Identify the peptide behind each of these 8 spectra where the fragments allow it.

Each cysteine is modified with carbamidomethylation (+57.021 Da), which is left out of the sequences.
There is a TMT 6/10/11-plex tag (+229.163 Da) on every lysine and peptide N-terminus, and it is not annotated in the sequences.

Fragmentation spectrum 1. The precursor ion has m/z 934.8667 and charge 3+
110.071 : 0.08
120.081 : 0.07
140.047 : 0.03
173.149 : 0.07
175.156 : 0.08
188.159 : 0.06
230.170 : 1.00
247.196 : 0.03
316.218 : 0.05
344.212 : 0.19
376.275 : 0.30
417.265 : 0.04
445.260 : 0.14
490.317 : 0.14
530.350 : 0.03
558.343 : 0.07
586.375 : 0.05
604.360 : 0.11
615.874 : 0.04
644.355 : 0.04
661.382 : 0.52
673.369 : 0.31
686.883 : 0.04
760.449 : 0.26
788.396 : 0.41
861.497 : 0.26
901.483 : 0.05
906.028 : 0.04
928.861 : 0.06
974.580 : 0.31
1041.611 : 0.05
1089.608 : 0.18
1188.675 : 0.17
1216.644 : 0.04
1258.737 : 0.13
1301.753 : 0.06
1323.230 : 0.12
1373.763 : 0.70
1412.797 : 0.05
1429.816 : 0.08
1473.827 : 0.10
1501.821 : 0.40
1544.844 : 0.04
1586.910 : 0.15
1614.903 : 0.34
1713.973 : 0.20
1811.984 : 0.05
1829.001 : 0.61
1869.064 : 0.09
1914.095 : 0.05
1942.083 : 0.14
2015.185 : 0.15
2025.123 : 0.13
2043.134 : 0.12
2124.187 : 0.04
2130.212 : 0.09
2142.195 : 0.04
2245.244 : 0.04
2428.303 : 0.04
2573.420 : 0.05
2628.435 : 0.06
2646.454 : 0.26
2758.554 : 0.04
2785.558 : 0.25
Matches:
#1 NTIDDLKDQIVDLTVGNNK	99%
Elemental formula: C113[13C]12H211N28[15N]3O40 | Theoretical neutral mass: 2801.5743 Da | Precursor mass error: +1.4 ppm | Termini: one end was not made by the enzyme
Fragment assignments:
110.071 : 0.08 (?)
120.081 : 0.07 (?)
140.047 : 0.03 (?)
173.149 : 0.07 (?)
175.156 : 0.08 (?)
188.159 : 0.06 (?)
230.170 : 1.00 (intact tag)
247.196 : 0.03 (?)
316.218 : 0.05 (a1+)
344.212 : 0.19 (b1+)
376.275 : 0.30 (y1+)
417.265 : 0.04 (a2+)
445.260 : 0.14 (b2+)
490.317 : 0.14 (y2+)
530.350 : 0.03 (a3+)
558.343 : 0.07 (b3+)
586.375 : 0.05 (internal DLK)
604.360 : 0.11 (y3+)
615.874 : 0.04 (?)
644.355 : 0.04 (y4-NH3+)
661.382 : 0.52 (y4+)
673.369 : 0.31 (b4+)
686.883 : 0.04 (?)
760.449 : 0.26 (y5+)
788.396 : 0.41 (b5+)
861.497 : 0.26 (y6+)
901.483 : 0.05 (b6+)
906.028 : 0.04 (?)
928.861 : 0.06 (prec-H2O+++)
974.580 : 0.31 (y7+)
1041.611 : 0.05 (?)
1089.608 : 0.18 (y8+)
1188.675 : 0.17 (y9+)
1216.644 : 0.04 (?)
1258.737 : 0.13 (b7+)
1301.753 : 0.06 (y10+)
1323.230 : 0.12 (?)
1373.763 : 0.70 (b8+)
1412.797 : 0.05 (y11-NH3+)
1429.816 : 0.08 (y11+)
1473.827 : 0.10 (a9+)
1501.821 : 0.40 (b9+)
1544.844 : 0.04 (y12+)
1586.910 : 0.15 (a10+)
1614.903 : 0.34 (b10+)
1713.973 : 0.20 (b11+)
1811.984 : 0.05 (b12-NH3+)
1829.001 : 0.61 (b12+)
1869.064 : 0.09 (?)
1914.095 : 0.05 (a13+)
1942.083 : 0.14 (b13+)
2015.185 : 0.15 (y14+)
2025.123 : 0.13 (b14-H2O+)
2043.134 : 0.12 (b14+)
2124.187 : 0.04 (b15-H2O+)
2130.212 : 0.09 (y15+)
2142.195 : 0.04 (b15+)
2245.244 : 0.04 (y16+)
2428.303 : 0.04 (?)
2573.420 : 0.05 (?)
2628.435 : 0.06 (?)
2646.454 : 0.26 (?)
2758.554 : 0.04 (?)
2785.558 : 0.25 (?)

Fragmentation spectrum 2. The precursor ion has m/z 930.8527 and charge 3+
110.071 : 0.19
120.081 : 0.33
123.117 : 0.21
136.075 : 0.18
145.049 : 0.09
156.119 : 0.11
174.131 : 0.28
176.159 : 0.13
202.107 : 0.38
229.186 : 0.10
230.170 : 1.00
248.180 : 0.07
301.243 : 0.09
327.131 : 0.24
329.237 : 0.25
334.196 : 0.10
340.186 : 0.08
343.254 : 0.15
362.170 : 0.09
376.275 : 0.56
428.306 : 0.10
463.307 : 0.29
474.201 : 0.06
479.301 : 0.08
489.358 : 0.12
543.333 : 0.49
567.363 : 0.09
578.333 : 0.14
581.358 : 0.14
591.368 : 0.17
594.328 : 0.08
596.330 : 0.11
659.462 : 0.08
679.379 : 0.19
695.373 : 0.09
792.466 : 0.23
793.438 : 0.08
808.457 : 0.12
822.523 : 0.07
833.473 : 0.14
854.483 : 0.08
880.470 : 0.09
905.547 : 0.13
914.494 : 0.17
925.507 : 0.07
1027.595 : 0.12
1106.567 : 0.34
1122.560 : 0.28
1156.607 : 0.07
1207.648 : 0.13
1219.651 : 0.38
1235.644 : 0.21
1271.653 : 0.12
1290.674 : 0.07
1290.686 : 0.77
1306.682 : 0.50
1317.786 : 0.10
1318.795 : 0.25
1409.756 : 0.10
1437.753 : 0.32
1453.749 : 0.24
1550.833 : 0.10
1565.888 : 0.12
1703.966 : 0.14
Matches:
#1 LTHPDSP(ox)ELAFLYGVIITDSK	50%
Fragment assignments:
110.071 : 0.19 (immonium H)
120.081 : 0.33 (immonium F)
123.117 : 0.21 (?)
136.075 : 0.18 (immonium Y)
145.049 : 0.09 (?)
156.119 : 0.11 (?)
174.131 : 0.28 (?)
176.159 : 0.13 (?)
202.107 : 0.38 (?)
229.186 : 0.10 (?)
230.170 : 1.00 (intact tag)
248.180 : 0.07 (?)
301.243 : 0.09 (?)
327.131 : 0.24 (?)
329.237 : 0.25 (?)
334.196 : 0.10 (?)
340.186 : 0.08 (?)
343.254 : 0.15 (b1+)
362.170 : 0.09 (?)
376.275 : 0.56 (y1+)
428.306 : 0.10 (?)
463.307 : 0.29 (y2+)
474.201 : 0.06 (?)
479.301 : 0.08 (?)
489.358 : 0.12 (?)
543.333 : 0.49 (?)
567.363 : 0.09 (?)
578.333 : 0.14 (y3+)
581.358 : 0.14 (b3+)
591.368 : 0.17 (?)
594.328 : 0.08 (?)
596.330 : 0.11 (?)
659.462 : 0.08 (?)
679.379 : 0.19 (y4+)
695.373 : 0.09 (?)
792.466 : 0.23 (y5+)
793.438 : 0.08 (b5+)
808.457 : 0.12 (?)
822.523 : 0.07 (?)
833.473 : 0.14 (?)
854.483 : 0.08 (?)
880.470 : 0.09 (b6+)
905.547 : 0.13 (y6+)
914.494 : 0.17 (?)
925.507 : 0.07 (?)
1027.595 : 0.12 (?)
1106.567 : 0.34 (?)
1122.560 : 0.28 (b8+)
1156.607 : 0.07 (?)
1207.648 : 0.13 (a9+)
1219.651 : 0.38 (?)
1235.644 : 0.21 (b9+)
1271.653 : 0.12 (?)
1290.674 : 0.07 (?)
1290.686 : 0.77 (?)
1306.682 : 0.50 (b10+)
1317.786 : 0.10 (?)
1318.795 : 0.25 (?)
1409.756 : 0.10 (?)
1437.753 : 0.32 (?)
1453.749 : 0.24 (b11+)
1550.833 : 0.10 (?)
1565.888 : 0.12 (?)
1703.966 : 0.14 (?)

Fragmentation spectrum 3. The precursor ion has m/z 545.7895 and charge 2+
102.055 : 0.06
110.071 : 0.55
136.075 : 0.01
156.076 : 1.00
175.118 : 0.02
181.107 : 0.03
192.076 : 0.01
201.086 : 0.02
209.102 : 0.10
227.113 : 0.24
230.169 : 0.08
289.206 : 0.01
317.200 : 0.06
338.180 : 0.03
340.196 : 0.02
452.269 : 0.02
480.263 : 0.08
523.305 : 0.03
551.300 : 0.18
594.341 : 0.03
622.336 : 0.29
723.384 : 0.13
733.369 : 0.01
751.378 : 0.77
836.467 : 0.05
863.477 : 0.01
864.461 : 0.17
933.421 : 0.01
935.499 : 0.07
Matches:
#1 SYAAEIAH	99%
Elemental formula: C46[13C]4H76N11[15N]O15 | Theoretical neutral mass: 1089.5658 Da | Precursor mass error: -1.2 ppm | Termini: one end was not made by the enzyme
Fragment assignments:
102.055 : 0.06 (immonium E)
110.071 : 0.55 (immonium H)
136.075 : 0.01 (immonium Y)
156.076 : 1.00 (y1+)
175.118 : 0.02 (?)
181.107 : 0.03 (?)
192.076 : 0.01 (?)
201.086 : 0.02 (internal AE)
209.102 : 0.10 (y2-H2O+)
227.113 : 0.24 (y2+)
230.169 : 0.08 (intact tag)
289.206 : 0.01 (a1+)
317.200 : 0.06 (b1+)
338.180 : 0.03 (?)
340.196 : 0.02 (y3+)
452.269 : 0.02 (a2+)
480.263 : 0.08 (b2+)
523.305 : 0.03 (a3+)
551.300 : 0.18 (b3+)
594.341 : 0.03 (a4+)
622.336 : 0.29 (b4+)
723.384 : 0.13 (a5+)
733.369 : 0.01 (b5-H2O+)
751.378 : 0.77 (b5+)
836.467 : 0.05 (a6+)
863.477 : 0.01 (?)
864.461 : 0.17 (b6+)
933.421 : 0.01 (?)
935.499 : 0.07 (b7+)

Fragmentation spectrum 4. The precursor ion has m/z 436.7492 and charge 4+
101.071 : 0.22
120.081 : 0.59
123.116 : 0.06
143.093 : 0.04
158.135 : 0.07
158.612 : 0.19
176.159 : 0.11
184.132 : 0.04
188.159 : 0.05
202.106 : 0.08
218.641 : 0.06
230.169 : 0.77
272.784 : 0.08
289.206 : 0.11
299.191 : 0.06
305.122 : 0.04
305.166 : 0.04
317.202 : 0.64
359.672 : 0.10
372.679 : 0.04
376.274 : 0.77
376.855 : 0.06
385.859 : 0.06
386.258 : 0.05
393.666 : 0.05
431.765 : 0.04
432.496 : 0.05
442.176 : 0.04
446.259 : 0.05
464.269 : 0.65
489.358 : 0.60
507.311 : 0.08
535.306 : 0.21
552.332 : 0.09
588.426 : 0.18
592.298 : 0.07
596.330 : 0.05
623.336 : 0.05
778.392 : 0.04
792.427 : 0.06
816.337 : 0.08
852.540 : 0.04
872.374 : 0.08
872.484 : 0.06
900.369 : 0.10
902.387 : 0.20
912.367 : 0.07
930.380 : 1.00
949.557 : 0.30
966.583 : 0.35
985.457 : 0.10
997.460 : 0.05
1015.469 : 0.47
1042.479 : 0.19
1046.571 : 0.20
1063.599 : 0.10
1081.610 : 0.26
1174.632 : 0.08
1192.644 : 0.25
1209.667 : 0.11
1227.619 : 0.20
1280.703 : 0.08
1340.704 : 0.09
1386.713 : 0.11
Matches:
#1 SFAQDNILVLK + a calcium ion in place of two protons (+37.947 Da) (site open)	90%
Fragment assignments:
101.071 : 0.22 (immonium Q)
120.081 : 0.59 (immonium F)
123.116 : 0.06 (?)
143.093 : 0.04 (?)
158.135 : 0.07 (?)
158.612 : 0.19 (?)
176.159 : 0.11 (?)
184.132 : 0.04 (?)
188.159 : 0.05 (?)
202.106 : 0.08 (?)
218.641 : 0.06 (?)
230.169 : 0.77 (intact tag)
272.784 : 0.08 (?)
289.206 : 0.11 (a1+)
299.191 : 0.06 (?)
305.122 : 0.04 (?)
305.166 : 0.04 (?)
317.202 : 0.64 (b1+)
359.672 : 0.10 (?)
372.679 : 0.04 (?)
376.274 : 0.77 (y1+)
376.855 : 0.06 (?)
385.859 : 0.06 (?)
386.258 : 0.05 (?)
393.666 : 0.05 (?)
431.765 : 0.04 (?)
432.496 : 0.05 (?)
442.176 : 0.04 (?)
446.259 : 0.05 (b2-H2O+)
464.269 : 0.65 (b2+)
489.358 : 0.60 (y2+)
507.311 : 0.08 (a3+)
535.306 : 0.21 (b3+)
552.332 : 0.09 (?)
588.426 : 0.18 (y3+)
592.298 : 0.07 (?)
596.330 : 0.05 (y8-H2O++)
623.336 : 0.05 (?)
778.392 : 0.04 (?)
792.427 : 0.06 (?)
816.337 : 0.08 (b5+)
852.540 : 0.04 (?)
872.374 : 0.08 (?)
872.484 : 0.06 (prec++)
900.369 : 0.10 (?)
902.387 : 0.20 (a6+)
912.367 : 0.07 (b6-H2O+)
930.380 : 1.00 (b6+)
949.557 : 0.30 (?)
966.583 : 0.35 (?)
985.457 : 0.10 (?)
997.460 : 0.05 (?)
1015.469 : 0.47 (?)
1042.479 : 0.19 (?)
1046.571 : 0.20 (?)
1063.599 : 0.10 (y7-H2O+)
1081.610 : 0.26 (y7+)
1174.632 : 0.08 (?)
1192.644 : 0.25 (y8-NH3+)
1209.667 : 0.11 (y8+)
1227.619 : 0.20 (?)
1280.703 : 0.08 (y9+)
1340.704 : 0.09 (?)
1386.713 : 0.11 (?)

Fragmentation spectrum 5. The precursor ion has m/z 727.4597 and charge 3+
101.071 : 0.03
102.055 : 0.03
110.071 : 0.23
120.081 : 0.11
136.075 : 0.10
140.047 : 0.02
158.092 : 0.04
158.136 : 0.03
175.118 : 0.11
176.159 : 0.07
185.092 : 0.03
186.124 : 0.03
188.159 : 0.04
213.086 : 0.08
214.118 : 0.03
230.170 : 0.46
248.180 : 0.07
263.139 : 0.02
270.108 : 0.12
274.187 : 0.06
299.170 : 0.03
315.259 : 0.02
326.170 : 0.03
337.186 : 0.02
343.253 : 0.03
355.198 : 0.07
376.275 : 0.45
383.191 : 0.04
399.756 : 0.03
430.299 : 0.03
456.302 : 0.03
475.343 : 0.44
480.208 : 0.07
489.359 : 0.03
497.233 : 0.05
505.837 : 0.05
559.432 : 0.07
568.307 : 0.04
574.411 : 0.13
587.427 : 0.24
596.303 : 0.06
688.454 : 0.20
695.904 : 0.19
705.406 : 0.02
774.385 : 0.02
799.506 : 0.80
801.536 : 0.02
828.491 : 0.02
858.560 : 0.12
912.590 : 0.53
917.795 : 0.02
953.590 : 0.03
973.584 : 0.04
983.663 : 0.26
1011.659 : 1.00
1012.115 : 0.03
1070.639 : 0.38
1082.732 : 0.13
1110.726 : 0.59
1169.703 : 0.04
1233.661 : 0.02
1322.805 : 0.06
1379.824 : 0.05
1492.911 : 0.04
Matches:
#1 KPDLVVPN(deam)GLNVVK	99%
Elemental formula: C92[13C]12H177N20[15N]3O26 | Theoretical neutral mass: 2179.3549 Da | Precursor mass error: +1.1 ppm
Fragment assignments:
101.071 : 0.03 (?)
102.055 : 0.03 (?)
110.071 : 0.23 (?)
120.081 : 0.11 (?)
136.075 : 0.10 (?)
140.047 : 0.02 (?)
158.092 : 0.04 (?)
158.136 : 0.03 (?)
175.118 : 0.11 (?)
176.159 : 0.07 (?)
185.092 : 0.03 (internal PD-CO)
186.124 : 0.03 (internal NV-CO)
188.159 : 0.04 (?)
213.086 : 0.08 (internal PD)
214.118 : 0.03 (internal NV)
230.170 : 0.46 (intact tag)
248.180 : 0.07 (?)
263.139 : 0.02 (?)
270.108 : 0.12 (internal PN(deam)G)
274.187 : 0.06 (?)
299.170 : 0.03 (?)
315.259 : 0.02 (?)
326.170 : 0.03 (internal PDL)
337.186 : 0.02 (?)
343.253 : 0.03 (?)
355.198 : 0.07 (?)
376.275 : 0.45 (y1+)
383.191 : 0.04 (internal PN(deam)GL)
399.756 : 0.03 (?)
430.299 : 0.03 (?)
456.302 : 0.03 (?)
475.343 : 0.44 (y2+)
480.208 : 0.07 (?)
489.359 : 0.03 (?)
497.233 : 0.05 (internal PN(deam)GLN)
505.837 : 0.05 (?)
559.432 : 0.07 (a1+)
568.307 : 0.04 (?)
574.411 : 0.13 (y3+)
587.427 : 0.24 (b1+)
596.303 : 0.06 (internal PN(deam)GLNV)
688.454 : 0.20 (y4+)
695.904 : 0.19 (?)
705.406 : 0.02 (?)
774.385 : 0.02 (?)
799.506 : 0.80 (b3+)
801.536 : 0.02 (y5+)
828.491 : 0.02 (?)
858.560 : 0.12 (y6+)
912.590 : 0.53 (b4+)
917.795 : 0.02 (?)
953.590 : 0.03 (?)
973.584 : 0.04 (y7+)
983.663 : 0.26 (a5+)
1011.659 : 1.00 (b5+)
1012.115 : 0.03 (?)
1070.639 : 0.38 (y8+)
1082.732 : 0.13 (a6+)
1110.726 : 0.59 (b6+)
1169.703 : 0.04 (y9+)
1233.661 : 0.02 (?)
1322.805 : 0.06 (b8+)
1379.824 : 0.05 (b9+)
1492.911 : 0.04 (b10+)

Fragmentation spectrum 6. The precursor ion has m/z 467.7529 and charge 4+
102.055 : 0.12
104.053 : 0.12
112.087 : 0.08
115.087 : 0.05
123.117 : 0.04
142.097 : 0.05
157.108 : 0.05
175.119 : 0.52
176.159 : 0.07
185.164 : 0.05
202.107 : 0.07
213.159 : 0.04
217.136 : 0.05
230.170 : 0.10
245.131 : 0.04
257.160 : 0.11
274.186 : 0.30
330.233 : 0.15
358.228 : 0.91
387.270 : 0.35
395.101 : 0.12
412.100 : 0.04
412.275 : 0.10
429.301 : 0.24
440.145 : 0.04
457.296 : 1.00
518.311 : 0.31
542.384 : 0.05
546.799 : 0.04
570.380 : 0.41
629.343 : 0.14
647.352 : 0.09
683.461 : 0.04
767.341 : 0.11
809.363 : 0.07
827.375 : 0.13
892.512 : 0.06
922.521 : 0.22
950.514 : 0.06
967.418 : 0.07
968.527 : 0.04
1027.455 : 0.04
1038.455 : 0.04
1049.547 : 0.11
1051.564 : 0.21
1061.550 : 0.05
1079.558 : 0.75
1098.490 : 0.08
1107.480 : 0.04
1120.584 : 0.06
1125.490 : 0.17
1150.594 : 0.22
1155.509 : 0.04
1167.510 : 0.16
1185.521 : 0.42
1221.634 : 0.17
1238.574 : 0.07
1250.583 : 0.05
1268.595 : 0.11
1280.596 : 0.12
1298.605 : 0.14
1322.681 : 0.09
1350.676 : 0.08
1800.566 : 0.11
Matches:
#1 QVLLSAAEAAEMIVR with a potassium ion in place of a proton (+37.956 Da); the site is not settled	90%
Fragment assignments:
102.055 : 0.12 (immonium E)
104.053 : 0.12 (immonium M)
112.087 : 0.08 (immonium R-NH3)
115.087 : 0.05 (?)
123.117 : 0.04 (?)
142.097 : 0.05 (?)
157.108 : 0.05 (y1-H2O+)
175.119 : 0.52 (y1+)
176.159 : 0.07 (?)
185.164 : 0.05 (internal VL-CO)
202.107 : 0.07 (?)
213.159 : 0.04 (internal VL)
217.136 : 0.05 (internal MI-CO)
230.170 : 0.10 (intact tag)
245.131 : 0.04 (internal MI)
257.160 : 0.11 (y2-NH3+)
274.186 : 0.30 (y2+)
330.233 : 0.15 (a1+)
358.228 : 0.91 (b1+)
387.270 : 0.35 (y3+)
395.101 : 0.12 (?)
412.100 : 0.04 (?)
412.275 : 0.10 (?)
429.301 : 0.24 (a2+)
440.145 : 0.04 (?)
457.296 : 1.00 (b2+)
518.311 : 0.31 (y4+)
542.384 : 0.05 (a3+)
546.799 : 0.04 (?)
570.380 : 0.41 (b3+)
629.343 : 0.14 (y5-H2O+)
647.352 : 0.09 (y5+)
683.461 : 0.04 (b4+)
767.341 : 0.11 (?)
809.363 : 0.07 (?)
827.375 : 0.13 (?)
892.512 : 0.06 (?)
922.521 : 0.22 (?)
950.514 : 0.06 (?)
967.418 : 0.07 (?)
968.527 : 0.04 (?)
1027.455 : 0.04 (y9+)
1038.455 : 0.04 (?)
1049.547 : 0.11 (?)
1051.564 : 0.21 (a8+)
1061.550 : 0.05 (b8-H2O+)
1079.558 : 0.75 (b8+)
1098.490 : 0.08 (y10+)
1107.480 : 0.04 (?)
1120.584 : 0.06 (?)
1125.490 : 0.17 (?)
1150.594 : 0.22 (b9+)
1155.509 : 0.04 (?)
1167.510 : 0.16 (y11-H2O+)
1185.521 : 0.42 (y11+)
1221.634 : 0.17 (b10+)
1238.574 : 0.07 (?)
1250.583 : 0.05 (?)
1268.595 : 0.11 (?)
1280.596 : 0.12 (y12-H2O+)
1298.605 : 0.14 (y12+)
1322.681 : 0.09 (a11+)
1350.676 : 0.08 (b11+)
1800.566 : 0.11 (?)

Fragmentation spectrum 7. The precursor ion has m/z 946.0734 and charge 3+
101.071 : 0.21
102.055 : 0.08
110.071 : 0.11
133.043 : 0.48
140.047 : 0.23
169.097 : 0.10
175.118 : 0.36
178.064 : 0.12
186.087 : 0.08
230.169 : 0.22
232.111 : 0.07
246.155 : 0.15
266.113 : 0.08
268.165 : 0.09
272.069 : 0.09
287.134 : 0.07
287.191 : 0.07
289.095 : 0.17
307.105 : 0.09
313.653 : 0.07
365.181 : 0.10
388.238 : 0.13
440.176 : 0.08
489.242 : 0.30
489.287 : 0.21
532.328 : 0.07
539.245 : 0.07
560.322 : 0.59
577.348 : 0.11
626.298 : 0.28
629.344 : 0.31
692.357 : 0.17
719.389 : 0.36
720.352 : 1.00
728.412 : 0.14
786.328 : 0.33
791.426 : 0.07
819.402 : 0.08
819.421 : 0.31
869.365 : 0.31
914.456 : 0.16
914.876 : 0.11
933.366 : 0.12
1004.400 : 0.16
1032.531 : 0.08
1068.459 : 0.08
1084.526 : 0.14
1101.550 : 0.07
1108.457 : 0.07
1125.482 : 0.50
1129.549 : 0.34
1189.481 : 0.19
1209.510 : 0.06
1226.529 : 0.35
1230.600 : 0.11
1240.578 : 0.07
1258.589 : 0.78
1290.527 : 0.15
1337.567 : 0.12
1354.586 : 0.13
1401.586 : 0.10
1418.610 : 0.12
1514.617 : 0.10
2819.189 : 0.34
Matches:
#1 GTTACVD(-h2o)VNECQTGQAM(ox)CHENAR	85%
Elemental formula: C107[13C]4H179N36[15N]O42S4 | Theoretical neutral mass: 2835.1996 Da | Precursor mass error: -0.4 ppm
Fragment assignments:
101.071 : 0.21 (immonium Q)
102.055 : 0.08 (immonium E)
110.071 : 0.11 (immonium H)
133.043 : 0.48 (immonium C(cam))
140.047 : 0.23 (?)
169.097 : 0.10 (?)
175.118 : 0.36 (y1+)
178.064 : 0.12 (?)
186.087 : 0.08 (internal GQ)
230.169 : 0.22 (intact tag)
232.111 : 0.07 (?)
246.155 : 0.15 (y2+)
266.113 : 0.08 (?)
268.165 : 0.09 (?)
272.069 : 0.09 (?)
287.134 : 0.07 (internal QTG)
287.191 : 0.07 (b1+)
289.095 : 0.17 (internal CQ)
307.105 : 0.09 (?)
313.653 : 0.07 (y5++)
365.181 : 0.10 (?)
388.238 : 0.13 (b2+)
440.176 : 0.08 (internal D(-h2o)VNE)
489.242 : 0.30 (y4+)
489.287 : 0.21 (b3+)
532.328 : 0.07 (a4+)
539.245 : 0.07 (?)
560.322 : 0.59 (b4+)
577.348 : 0.11 (?)
626.298 : 0.28 (y5+)
629.344 : 0.31 (?)
692.357 : 0.17 (a5+)
719.389 : 0.36 (?)
720.352 : 1.00 (b5+)
728.412 : 0.14 (?)
786.328 : 0.33 (y6+)
791.426 : 0.07 (a6+)
819.402 : 0.08 (?)
819.421 : 0.31 (b6+)
869.365 : 0.31 (y7-CH4SO+)
914.456 : 0.16 (?)
914.876 : 0.11 (?)
933.366 : 0.12 (y7+)
1004.400 : 0.16 (y8+)
1032.531 : 0.08 (?)
1068.459 : 0.08 (y9-CH4SO+)
1084.526 : 0.14 (?)
1101.550 : 0.07 (a9+)
1108.457 : 0.07 (?)
1125.482 : 0.50 (y10-CH4SO+)
1129.549 : 0.34 (b9+)
1189.481 : 0.19 (y10+)
1209.510 : 0.06 (?)
1226.529 : 0.35 (y11-CH4SO+)
1230.600 : 0.11 (a10+)
1240.578 : 0.07 (b10-H2O+)
1258.589 : 0.78 (b10+)
1290.527 : 0.15 (y11+)
1337.567 : 0.12 (?)
1354.586 : 0.13 (y12-CH4SO+)
1401.586 : 0.10 (b11-NH3+)
1418.610 : 0.12 (b11+)
1514.617 : 0.10 (y13-CH4SO+)
2819.189 : 0.34 (?)

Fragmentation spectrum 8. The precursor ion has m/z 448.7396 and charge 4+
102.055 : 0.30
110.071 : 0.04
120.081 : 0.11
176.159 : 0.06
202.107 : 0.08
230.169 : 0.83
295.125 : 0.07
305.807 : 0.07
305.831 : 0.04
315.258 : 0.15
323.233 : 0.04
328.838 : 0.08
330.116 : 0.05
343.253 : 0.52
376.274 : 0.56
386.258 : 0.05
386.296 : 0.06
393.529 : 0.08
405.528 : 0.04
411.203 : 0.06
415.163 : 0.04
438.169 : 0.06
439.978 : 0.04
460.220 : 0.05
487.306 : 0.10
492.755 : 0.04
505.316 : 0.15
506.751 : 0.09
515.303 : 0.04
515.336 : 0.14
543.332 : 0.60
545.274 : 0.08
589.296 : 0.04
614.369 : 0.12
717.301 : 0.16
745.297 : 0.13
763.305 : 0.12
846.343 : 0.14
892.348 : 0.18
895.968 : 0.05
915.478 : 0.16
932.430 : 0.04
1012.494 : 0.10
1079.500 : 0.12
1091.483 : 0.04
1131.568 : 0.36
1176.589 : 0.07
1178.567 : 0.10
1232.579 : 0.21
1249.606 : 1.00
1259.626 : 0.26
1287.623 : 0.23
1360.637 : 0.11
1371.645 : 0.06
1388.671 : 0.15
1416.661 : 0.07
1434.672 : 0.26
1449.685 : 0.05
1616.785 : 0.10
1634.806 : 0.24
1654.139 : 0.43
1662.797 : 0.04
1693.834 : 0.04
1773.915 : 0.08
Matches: not identified

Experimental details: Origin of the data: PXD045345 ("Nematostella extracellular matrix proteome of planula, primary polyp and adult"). The analysed material came from Nematostella vectensis. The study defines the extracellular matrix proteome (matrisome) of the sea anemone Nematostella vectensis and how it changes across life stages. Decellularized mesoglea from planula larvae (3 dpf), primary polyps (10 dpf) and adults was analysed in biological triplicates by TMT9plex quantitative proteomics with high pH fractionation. Protein cleavage by trypsin. Mass spectrometer: Q Exactive.